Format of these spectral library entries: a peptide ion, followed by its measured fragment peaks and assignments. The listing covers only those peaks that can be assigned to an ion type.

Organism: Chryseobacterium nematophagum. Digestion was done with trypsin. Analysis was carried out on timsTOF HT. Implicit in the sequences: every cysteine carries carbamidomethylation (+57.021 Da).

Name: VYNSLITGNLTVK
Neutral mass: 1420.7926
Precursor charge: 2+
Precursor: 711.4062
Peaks
	1159.6733 47 y11
	1045.6310 39 y10
	958.5986 39 y9
	845.5141 67 y8
	732.4270 100 y7
	631.3746 47 y6
	577.2950 14 b5
	464.2203 17 b4
	460.3155 7 y4
	446.2060 12 b4-H2O
	263.1384 10 b2
Match probability: 99%

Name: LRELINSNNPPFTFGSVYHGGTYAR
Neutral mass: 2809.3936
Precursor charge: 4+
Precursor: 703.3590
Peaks
	2394.1682 2 y22-H2O
	1756.8513 100 y16
	1738.8363 5 y16-H2O
	1659.7969 45 y15
	1642.7841 4 y15-NH3
	1562.7422 12 y14
	1415.6709 17 y13
	1314.6193 2 y12
	1167.5543 7 y11
	1110.5391 6 y10
	1054.5662 28 b9
	1037.5385 9 b9-NH3
	1026.5664 3 a9
	1023.5012 4 y9
	940.5199 9 b8
	924.4355 16 y8
	922.5040 3 b8-H2O
	912.5262 4 a8
	826.4781 9 b7
	808.4701 5 b7-H2O
	798.4840 2 a7
	761.3697 18 y7
	739.4495 15 b6
	625.4047 17 b5
	624.3104 20 y6
	597.4073 4 a5
	584.2753 5 y11++
	519.2745 5 b9-NH3++
	512.3210 6 b4
	484.3232 2 a4
Match probability: 99%

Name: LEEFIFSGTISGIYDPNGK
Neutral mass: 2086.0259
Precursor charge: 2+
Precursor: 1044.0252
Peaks
	1455.7043 16 y14
	1308.6421 45 y13
	1221.6064 43 y12
	1164.6042 12 y11
	1137.5953 11 b10
	1063.5414 32 y10
	1024.5072 13 b9
	1006.4786 9 b9-H2O
	950.4562 56 y9
	922.9547 15 y17++
	863.4300 60 y8
	779.4067 46 b6
	693.3174 81 y6
	632.3238 76 b5
	604.3373 22 a5
	530.2602 17 y5
	519.2418 100 b4
	491.2479 20 a4
	415.2299 22 y4
	372.1779 21 b3
Match probability: 99%

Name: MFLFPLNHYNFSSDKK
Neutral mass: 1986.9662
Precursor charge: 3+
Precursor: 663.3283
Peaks
	1856.9310 15 y15
	1709.8672 41 y14
	1578.7598 14 y13-H2O
	1449.7179 100 y12
	1125.5209 5 y9
	825.4134 5 y7
	798.8961 19 y13++
	711.3630 4 y6
	636.3096 4 b5
	620.2881 8 y10++
	539.2643 3 b4
	392.2008 3 b3
	279.1146 11 b2
	251.1192 6 a2
Match probability: 99%